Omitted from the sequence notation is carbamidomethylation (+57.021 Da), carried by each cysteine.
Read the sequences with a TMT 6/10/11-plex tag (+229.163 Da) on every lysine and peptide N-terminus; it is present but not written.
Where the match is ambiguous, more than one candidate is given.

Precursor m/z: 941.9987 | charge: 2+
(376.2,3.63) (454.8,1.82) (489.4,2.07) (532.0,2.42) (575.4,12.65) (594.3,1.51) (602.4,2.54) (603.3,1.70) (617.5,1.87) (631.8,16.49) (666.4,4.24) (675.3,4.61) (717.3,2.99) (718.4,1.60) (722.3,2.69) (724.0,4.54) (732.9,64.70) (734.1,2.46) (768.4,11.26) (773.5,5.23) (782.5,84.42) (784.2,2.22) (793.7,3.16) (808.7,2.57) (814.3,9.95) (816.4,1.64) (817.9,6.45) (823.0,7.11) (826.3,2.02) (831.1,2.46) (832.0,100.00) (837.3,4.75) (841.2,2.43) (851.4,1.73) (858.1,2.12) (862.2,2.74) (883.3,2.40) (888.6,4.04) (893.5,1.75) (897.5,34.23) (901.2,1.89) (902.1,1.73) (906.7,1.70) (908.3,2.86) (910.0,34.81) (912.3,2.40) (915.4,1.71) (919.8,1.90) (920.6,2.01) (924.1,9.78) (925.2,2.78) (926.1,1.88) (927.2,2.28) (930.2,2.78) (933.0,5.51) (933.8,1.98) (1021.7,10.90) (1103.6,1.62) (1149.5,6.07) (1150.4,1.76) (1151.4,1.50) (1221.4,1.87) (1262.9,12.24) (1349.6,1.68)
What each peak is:
- 722.3: b4
- 837.3: b5
- 908.3: b6
- 1021.7: b7
- 1149.5: b8
- 575.4: b8^2
- 1262.9: b9
- 631.8: b9^2
- 732.9: b11^2
- 782.5: b12^2
- 832.0: b13^2
- 897.5: b14^2
- 1150.4: b8 13C
Best match: VQHQDALQISDVVMA
Confidence: very strong
PTMs: only the fixed ones | Chemical formula: C78[13C]4H136N21[15N]O26S | Theoretical neutral mass: 1881.9821 Da | Precursor mass error: +0.4 ppm | Bonds covered: 10 of 14 | Protein match: Importin subunit beta-1 (KPNB1, Q14974) | Organism: Homo sapiens | Precursor neutral mass: 1881.983 Da | Specificity: one end was not made by the enzyme | Order not fixed by the main ion series: V1-Q4, S10-D11

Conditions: Origin (species): Homo sapiens. Experimental condition: material: cells (streptavidin-enriched proximity-labeled proteins); genotype: doxycycline-inducible AT1R-APEX overexpression; extract: biotin-streptavidin enrichment; method: TMT multiplexed labeling, Orbitrap. Proteolysis was carried out with trypsin. The fragmentation method was CID. Fragments were measured at unit resolution, so match them within 0.5 m/z.